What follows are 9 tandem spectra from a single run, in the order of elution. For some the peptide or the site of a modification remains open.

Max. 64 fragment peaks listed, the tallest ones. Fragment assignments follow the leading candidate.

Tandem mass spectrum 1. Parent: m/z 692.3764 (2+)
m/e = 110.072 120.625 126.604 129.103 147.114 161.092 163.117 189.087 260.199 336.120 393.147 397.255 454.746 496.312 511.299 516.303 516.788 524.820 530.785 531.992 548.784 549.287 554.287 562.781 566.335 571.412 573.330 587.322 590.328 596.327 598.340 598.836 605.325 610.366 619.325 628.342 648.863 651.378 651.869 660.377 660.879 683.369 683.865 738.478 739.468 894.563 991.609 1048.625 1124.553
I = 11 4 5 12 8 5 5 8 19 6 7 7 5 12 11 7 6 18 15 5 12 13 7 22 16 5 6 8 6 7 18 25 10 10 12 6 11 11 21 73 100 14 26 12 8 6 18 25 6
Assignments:
mz,ion
147.114,y1 +K
260.199,y2 +L
397.255,y3 +H
511.299,y4 +N
610.366,y5 +V
894.563,y8 +GVK
991.609,y9 +P
496.312,y9++
1048.625,y10 +G
524.820,y10++
598.340,y11++ +M(+15.99)
648.863,y12++ +T
189.087,b2 +ST
336.120,b3 +M(+15.99)
393.147,b4 +G
1124.553,b11
562.781,b11++
619.325,b12++ +L
129.103,y1-H2O
516.303,y10-NH3++
566.335,y11-CH4SO++
161.092,a2
660.377,prec-CH4SO++
683.369,prec-H2O++
683.865,prec-NH3++
110.072,immonium H
598.836,y11++ 13C
660.879,prec-CH4SO++ 13C
Sequences that fit:
1. STM(+15.99)GPGVKVNHLK (confident)
Theoretical neutral mass: 1382.7340 Da
Intensity explained: 74%
From protein: Large ribosomal subunit protein uL1 (rplA, A0A1M6LZI2)

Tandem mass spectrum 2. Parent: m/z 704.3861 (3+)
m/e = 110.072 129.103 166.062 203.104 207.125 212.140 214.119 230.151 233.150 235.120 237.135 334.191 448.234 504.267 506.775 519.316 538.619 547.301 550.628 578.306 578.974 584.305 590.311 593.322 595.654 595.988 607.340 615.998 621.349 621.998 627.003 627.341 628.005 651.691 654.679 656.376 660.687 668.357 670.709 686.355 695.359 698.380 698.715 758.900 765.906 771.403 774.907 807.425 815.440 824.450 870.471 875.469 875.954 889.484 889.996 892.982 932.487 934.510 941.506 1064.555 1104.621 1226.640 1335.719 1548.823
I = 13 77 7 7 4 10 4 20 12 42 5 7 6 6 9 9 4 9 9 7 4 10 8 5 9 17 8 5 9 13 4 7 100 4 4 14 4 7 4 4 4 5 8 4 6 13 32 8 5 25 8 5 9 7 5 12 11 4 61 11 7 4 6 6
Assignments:
mz,ion
233.150,y2 +TL
519.316,y5 +GKT
656.376,y6 +H
771.403,y7 +D
870.471,y8 +V
504.267,y9++ +H
1064.555,y10 +G
1335.719,y13 +GTI
668.357,y13++
1548.823,y15 +NV
774.907,y15++
824.450,y16++ +V
892.982,y17++ +H
595.654,y17+++
941.506,y18++ +P
628.005,y18+++
230.151,b2 +TK
934.510,b9
1104.621,b11 +IG
621.349,b12++ +H
889.484,b17++
765.906,y15-H2O++
212.140,b2-H2O
698.380,prec-H2O+++
698.715,prec-NH3+++
203.104,internal-TT
207.125,internal-PH-CO
214.119,internal-VN
235.120,internal-PH
237.135,internal-HV
334.191,internal-PHV
448.234,internal-PHVN
547.301,internal-PHVNV
110.072,immonium H
595.988,y17+++ 13C
Sequences that fit:
1. TKPHVNVGTIGHVDHGKTTL (confident)
Theoretical neutral mass: 2110.1283 Da
Intensity explained: 67%
From protein: Elongation factor Tu (tuf, A0A1M6M036)

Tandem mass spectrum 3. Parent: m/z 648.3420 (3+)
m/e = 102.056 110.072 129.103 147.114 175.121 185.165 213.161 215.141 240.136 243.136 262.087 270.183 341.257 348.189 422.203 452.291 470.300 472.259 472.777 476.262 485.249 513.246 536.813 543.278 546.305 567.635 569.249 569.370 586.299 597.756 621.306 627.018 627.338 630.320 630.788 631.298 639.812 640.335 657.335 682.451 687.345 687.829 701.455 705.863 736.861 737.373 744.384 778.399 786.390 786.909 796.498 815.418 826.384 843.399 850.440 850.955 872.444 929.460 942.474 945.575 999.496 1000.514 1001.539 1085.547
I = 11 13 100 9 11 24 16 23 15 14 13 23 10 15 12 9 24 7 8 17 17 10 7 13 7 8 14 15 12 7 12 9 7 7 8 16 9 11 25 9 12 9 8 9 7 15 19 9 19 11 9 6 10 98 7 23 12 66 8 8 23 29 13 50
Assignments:
mz,ion
147.114,y1 +K
348.189,y3 +NS
485.249,y4 +H
586.299,y5 +T
657.335,y6 +A
786.390,y7 +E
843.399,y8 +G
422.203,y8++
942.474,y9 +V
999.496,y10 +G
630.788,y12++ +NM(+15.99)
736.861,y14++ +VI
850.440,y16++ +KV
243.136,b2 +LE
470.300,b4 +KV
569.370,b5 +V
682.451,b6 +I
796.498,b7 +N
129.103,y1-H2O
826.384,y8-NH3
452.291,b4-H2O
215.141,a2
102.056,immonium E
110.072,immonium H
Sequences that fit:
1. LEKVVINM(+15.99)GVGEATHNSK picked at isotope +1 (confident)
Theoretical neutral mass: 1940.9990 Da
Intensity explained: 46%
From protein: Large ribosomal subunit protein uL5 (rplE, A0A1M6G908)

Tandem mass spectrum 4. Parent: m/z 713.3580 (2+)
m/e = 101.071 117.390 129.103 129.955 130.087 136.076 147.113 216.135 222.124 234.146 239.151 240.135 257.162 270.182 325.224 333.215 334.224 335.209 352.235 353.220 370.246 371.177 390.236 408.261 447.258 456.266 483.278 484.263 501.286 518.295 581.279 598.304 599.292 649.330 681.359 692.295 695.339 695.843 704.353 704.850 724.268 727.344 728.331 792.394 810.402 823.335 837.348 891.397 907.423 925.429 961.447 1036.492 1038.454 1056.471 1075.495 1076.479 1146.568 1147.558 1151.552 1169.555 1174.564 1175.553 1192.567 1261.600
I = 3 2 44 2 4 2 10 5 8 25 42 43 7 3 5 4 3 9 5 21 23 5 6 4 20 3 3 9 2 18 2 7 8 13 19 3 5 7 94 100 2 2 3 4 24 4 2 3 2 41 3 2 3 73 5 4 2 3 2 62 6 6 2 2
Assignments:
mz,ion
147.113,y1 +K
234.146,y2 +S
333.215,y3 +V
390.236,y4 +G
447.258,y5 +G
518.295,y6 +A
681.359,y7 +Y
810.402,y8 +E
925.429,y9 +D
1056.471,y10 +M
1169.555,y11 +I
649.330,y12++ +K
257.162,b2 +QK
370.246,b3 +I
501.286,b4 +M
1192.567,b11
129.103,y1-H2O
130.087,y1-NH3
216.135,y2-H2O
792.394,y8-H2O
907.423,y9-H2O
1038.454,y10-H2O
1151.552,y11-H2O
239.151,b2-H2O
240.135,b2-NH3
352.235,b3-H2O
353.220,b3-NH3
483.278,b4-H2O
484.263,b4-NH3
598.304,b5-H2O
599.292,b5-NH3
727.344,b6-H2O
728.331,b6-NH3
891.397,b7-NH3
961.447,b8-H2O
1075.495,b10-H2O
1076.479,b10-NH3
1174.564,b11-H2O
1175.553,b11-NH3
1261.600,b12-H2O
101.071,a1
704.353,prec-H2O++
704.850,prec-NH3++
136.076,immonium Y
Sequences that fit:
1. QKIMDEYAGGVSK (confident)
Theoretical neutral mass: 1424.6970 Da
Intensity explained: 91%

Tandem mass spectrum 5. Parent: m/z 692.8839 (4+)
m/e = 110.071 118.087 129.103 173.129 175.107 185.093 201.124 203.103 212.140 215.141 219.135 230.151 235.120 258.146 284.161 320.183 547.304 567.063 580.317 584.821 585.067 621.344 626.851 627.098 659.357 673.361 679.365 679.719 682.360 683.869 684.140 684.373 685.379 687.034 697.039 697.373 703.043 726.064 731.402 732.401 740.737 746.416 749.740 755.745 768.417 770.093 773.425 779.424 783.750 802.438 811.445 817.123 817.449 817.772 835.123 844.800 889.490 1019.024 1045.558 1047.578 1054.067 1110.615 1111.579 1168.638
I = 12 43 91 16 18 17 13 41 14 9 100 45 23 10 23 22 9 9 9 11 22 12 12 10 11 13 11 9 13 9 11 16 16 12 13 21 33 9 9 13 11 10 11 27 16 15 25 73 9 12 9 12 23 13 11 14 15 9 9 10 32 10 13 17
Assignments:
mz,ion
118.087,y1 +V
219.135,y2 +T
320.183,y3 +T
230.151,b2 +TK
621.344,b12++
755.745,b22+++
1168.638,b23++ +A
779.424,b23+++
817.123,b24+++ +I
201.124,y2-H2O
212.140,b2-H2O
258.146,internal-VGT
547.304,internal-PHVNV
110.071,immonium H
Sequences that fit:
1. TKPHVNVGTIGHVDHGKTTLTAAITTV (probable)
Theoretical neutral mass: 2767.4981 Da
Intensity explained: 34%
From protein: Elongation factor Tu (tuf, A0A1M6M036)

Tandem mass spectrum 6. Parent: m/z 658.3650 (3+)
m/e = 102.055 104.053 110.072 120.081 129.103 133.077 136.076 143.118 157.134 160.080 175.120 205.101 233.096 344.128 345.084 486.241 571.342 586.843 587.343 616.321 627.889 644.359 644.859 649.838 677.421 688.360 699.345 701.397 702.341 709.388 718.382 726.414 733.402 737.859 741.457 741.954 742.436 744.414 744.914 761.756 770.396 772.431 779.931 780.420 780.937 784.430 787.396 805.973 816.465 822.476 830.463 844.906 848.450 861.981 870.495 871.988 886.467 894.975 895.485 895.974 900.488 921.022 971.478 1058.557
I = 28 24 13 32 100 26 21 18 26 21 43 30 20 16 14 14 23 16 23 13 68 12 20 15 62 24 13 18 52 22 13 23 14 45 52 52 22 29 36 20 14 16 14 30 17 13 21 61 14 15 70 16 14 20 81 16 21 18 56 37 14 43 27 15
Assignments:
mz,ion
175.120,y1 +R
571.342,y11++
627.889,y12++ +I
677.421,y13++ +V
741.457,y14++ +Q
805.973,y15++ +E
870.495,y16++ +E
921.022,y17++ +T
233.096,b2 +MT
861.981,y16-NH3++
344.128,b3-H2O
205.101,a2
102.055,immonium E
104.053,immonium M
741.954,y14++ 13C
Sequences that fit:
1. MTEEQVIEAAVAAVKRAR picked at isotope +1 (probable)
Theoretical neutral mass: 1971.0571 Da
Intensity explained: 35%
From protein: 2-isopropylmalate synthase (leuA, A0A1M6E579)

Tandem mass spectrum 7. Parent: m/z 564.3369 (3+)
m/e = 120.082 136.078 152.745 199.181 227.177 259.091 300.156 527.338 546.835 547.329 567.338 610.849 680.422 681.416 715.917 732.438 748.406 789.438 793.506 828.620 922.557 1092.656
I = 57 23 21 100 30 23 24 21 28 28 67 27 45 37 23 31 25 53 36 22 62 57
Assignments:
mz,ion
567.338,y5
680.422,y6 +I
793.506,y7 +I
922.557,y8 +E
1092.656,y10 +GI
546.835,y10++
227.177,b2 +LL
199.181,a2
300.156,internal-ELG
Sequences that fit:
1. LLEELGIEIIGHVVR picked at isotope +1 (probable)
Theoretical neutral mass: 1688.9825 Da
Intensity explained: 54%

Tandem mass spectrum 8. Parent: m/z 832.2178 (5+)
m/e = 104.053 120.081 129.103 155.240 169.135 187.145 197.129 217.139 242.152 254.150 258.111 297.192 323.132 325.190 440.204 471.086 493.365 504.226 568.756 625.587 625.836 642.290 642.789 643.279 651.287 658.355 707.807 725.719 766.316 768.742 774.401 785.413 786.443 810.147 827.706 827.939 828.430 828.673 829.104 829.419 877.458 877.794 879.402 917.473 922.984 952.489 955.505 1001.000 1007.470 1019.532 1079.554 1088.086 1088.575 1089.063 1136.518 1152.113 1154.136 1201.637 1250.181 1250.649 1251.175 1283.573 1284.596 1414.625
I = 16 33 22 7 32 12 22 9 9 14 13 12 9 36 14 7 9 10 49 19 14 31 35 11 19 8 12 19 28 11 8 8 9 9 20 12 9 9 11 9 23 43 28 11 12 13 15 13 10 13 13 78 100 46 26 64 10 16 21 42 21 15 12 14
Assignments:
mz,ion
1088.086,y19++
725.719,y19+++
1152.113,y21++ +GA
1201.637,y22++ +V
1250.181,y23++ +P
877.458,y24+++ +M
651.287,b6
766.316,b7 +D
879.402,b8 +I
440.204,b8++
1007.470,b9 +Q
504.226,b9++
1136.518,b10 +E
568.756,b10++
1283.573,b11 +F
642.290,b11++
1414.625,b12 +M
707.807,b12++
129.103,y1-H2O
1079.554,y19-NH3++
1284.596,b24-NH3++
169.135,internal-PV-CO
197.129,internal-PV
242.152,internal-IQ
254.150,internal-PVG
258.111,internal-QE
325.190,internal-PVGA
104.053,immonium M
120.081,immonium F
642.789,b11++ 13C
877.794,y24+++ 13C
Sequences that fit:
1. HADNNVDIQEFMIMPVGAPSFAEALR(+14.02)M(+15.99)GAEVFHNLKK (unlikely)
2. HADNNVDIQEFMIMPVGAPSFAE(+14.02)ALRM(+15.99)GAEVFHNLKK (unlikely)
3. HADNNVDIQEFMIMPVGAPSFAEALRM(+15.99)GAE(+14.02)VFHNLKK (unlikely)
4. HADNNVDIQEFMIMPVGAPSFAEALRM(+15.99)GAEVFHNLK(+14.02)K (unlikely)

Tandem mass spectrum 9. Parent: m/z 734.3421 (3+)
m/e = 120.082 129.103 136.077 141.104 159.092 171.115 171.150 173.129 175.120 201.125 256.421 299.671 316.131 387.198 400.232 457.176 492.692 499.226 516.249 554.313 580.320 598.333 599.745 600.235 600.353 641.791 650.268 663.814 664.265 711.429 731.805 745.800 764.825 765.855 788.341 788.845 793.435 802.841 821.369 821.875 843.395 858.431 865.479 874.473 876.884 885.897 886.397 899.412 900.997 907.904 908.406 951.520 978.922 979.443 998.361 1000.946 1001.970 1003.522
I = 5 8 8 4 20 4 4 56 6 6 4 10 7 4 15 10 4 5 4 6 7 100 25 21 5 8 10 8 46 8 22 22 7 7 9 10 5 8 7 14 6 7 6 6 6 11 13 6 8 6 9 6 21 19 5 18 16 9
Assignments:
mz,ion
175.120,y1 +R
400.232,y3 +PQ
598.333,y5 +PT
299.671,y5++
874.473,y7 +YI
1003.522,y8 +E
843.395,y14++
907.904,y15++ +E
1000.946,y16++ +W
201.125,b2 +SI
387.198,b3 +W
516.249,b4 +E
580.320,y5-H2O
173.129,a2
136.077,immonium Y
159.092,immonium W
908.406,y15++ 13C
Sequences that fit:
1. SIWELMDAVDEYIPTPQR with a potassium ion in place of a proton (+37.956 Da) (unlocalised) (possible)

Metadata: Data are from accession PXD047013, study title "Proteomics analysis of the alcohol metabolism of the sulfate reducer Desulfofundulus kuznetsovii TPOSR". The sample comes from Desulfofundulus sp. TPOSR. Experimental condition: strain: TPOSR (DSM 110707); genome: GCF_011393055.1; material: cells; treatment: lactate (20 mM) as electron donor; time: mid-exponential phase. Enzyme used for proteolysis: trypsin. The spectra come from Orbitrap Exploris 480, and fragmentation was by HCD.